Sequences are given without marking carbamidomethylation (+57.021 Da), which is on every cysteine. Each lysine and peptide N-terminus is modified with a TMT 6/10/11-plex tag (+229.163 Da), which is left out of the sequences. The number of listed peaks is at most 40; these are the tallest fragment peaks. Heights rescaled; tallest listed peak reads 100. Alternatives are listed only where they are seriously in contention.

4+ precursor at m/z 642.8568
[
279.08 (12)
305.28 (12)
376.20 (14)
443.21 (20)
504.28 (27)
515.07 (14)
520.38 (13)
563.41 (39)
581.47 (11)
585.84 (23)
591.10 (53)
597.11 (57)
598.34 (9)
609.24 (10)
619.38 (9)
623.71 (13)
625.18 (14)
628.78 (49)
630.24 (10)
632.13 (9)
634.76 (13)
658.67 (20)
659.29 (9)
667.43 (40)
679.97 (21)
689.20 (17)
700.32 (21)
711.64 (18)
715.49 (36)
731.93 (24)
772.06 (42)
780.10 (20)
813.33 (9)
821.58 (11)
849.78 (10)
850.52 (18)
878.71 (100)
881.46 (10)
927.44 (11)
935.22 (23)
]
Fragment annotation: y(1) 376.20 | b(2) 443.21 | y(2) 504.28 | y(3) 667.43 | b(4) 700.32 | y(9)^2 715.49 | y(10)^2 772.06 | b(5) 813.33 | y(11)^2 821.58 | y(12)^2 849.78 | y(13)^2 878.71 | y(5) 881.46 | b(7) 927.44 | y(14)^2 935.22
What it could be:
  VNPCIGGVILFHETLYQK + a sodium ion in place of a proton (+21.982 Da) (site open)	0.90
Protein match: Fructose-bisphosphate aldolase A (ALDOA, P04075)
Position in protein: 70-87

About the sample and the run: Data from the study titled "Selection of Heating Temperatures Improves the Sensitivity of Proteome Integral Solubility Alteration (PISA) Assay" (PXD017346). The sample material stems from Homo sapiens. Experimental condition: material: cell line lysate. Proteins were subjected to digestion with trypsin. Acquisition details: instrument Orbitrap Fusion, fragmentation CID. Fragment m/z values are accurate only to about 0.5.